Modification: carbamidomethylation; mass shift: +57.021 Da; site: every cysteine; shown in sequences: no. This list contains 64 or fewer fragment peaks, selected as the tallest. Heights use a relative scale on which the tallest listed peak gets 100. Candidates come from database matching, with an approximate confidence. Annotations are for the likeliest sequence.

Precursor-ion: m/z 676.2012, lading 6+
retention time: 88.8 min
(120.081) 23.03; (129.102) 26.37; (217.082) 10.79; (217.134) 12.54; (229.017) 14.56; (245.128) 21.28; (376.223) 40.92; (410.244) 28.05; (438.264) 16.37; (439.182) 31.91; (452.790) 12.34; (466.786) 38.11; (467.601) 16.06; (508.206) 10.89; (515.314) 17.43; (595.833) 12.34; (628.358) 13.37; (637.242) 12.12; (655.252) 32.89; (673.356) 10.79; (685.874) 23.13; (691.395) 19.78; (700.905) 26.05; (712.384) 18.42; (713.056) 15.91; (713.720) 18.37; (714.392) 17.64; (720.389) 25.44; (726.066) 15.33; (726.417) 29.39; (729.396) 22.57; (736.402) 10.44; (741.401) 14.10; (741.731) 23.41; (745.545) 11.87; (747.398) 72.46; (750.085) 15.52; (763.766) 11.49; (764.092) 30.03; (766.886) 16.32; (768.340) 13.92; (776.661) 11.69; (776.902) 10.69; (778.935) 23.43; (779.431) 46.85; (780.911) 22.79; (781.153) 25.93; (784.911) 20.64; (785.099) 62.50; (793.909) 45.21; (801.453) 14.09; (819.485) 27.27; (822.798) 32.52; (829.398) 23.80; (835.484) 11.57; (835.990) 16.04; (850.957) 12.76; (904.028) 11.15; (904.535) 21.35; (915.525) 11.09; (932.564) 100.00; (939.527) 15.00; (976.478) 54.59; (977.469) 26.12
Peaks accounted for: {"438.264": "y7^2", "595.833": "y10^2", "700.905": "y12^2", "467.601": "y12^3", "778.935": "y14^2", "835.484": "y15^2", "904.028": "y16^2", "939.527": "y17^2", "713.720": "y19^3", "747.398": "y20^3", "785.099": "y21^3", "822.798": "y22^3", "819.485": "b7", "410.244": "b7^2", "932.564": "b8", "466.786": "b8^2", "515.314": "b9^2", "376.223": "b10^3", "628.358": "b11^2", "685.874": "b12^2", "729.396": "b13^2", "793.909": "b14^2", "245.128": "y2-17", "915.525": "b8-17", "720.389": "b13-18^2", "784.911": "b14-18^2", "673.356": "precursor-17^6", "217.082": "int. SE", "439.182": "int. PPED", "655.252": "int. PPEDSE", "835.990": "y15^2 iso1", "904.535": "y16^2 iso1"}
Suggested sequence: KLIQHAQIPPEDSEIITNM(ox)AHLGVPIVTDSTLRRRS, probability 99%
Mods: oxidation on M19 | Calculated monoisotopic mass: 4051.1637 Da | Error: -0.0 ppm | Share of listed intensity explained: 58% | Backbone bonds with an ion: 18 of 35 | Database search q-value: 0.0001 | From protein: Syntaxin-binding protein 1 (STXBP1, P61764) | Order not shown by the fragments: K1-Q7, N18-M19, G23-V24, P25-I26, V27-D29, S30-S36

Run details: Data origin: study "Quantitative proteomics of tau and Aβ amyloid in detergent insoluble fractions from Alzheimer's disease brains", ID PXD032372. The sample derives from Homo sapiens. Proteins were subjected to digestion with Lys-N. Instrument: Orbitrap Eclipse; fragmentation: HCD.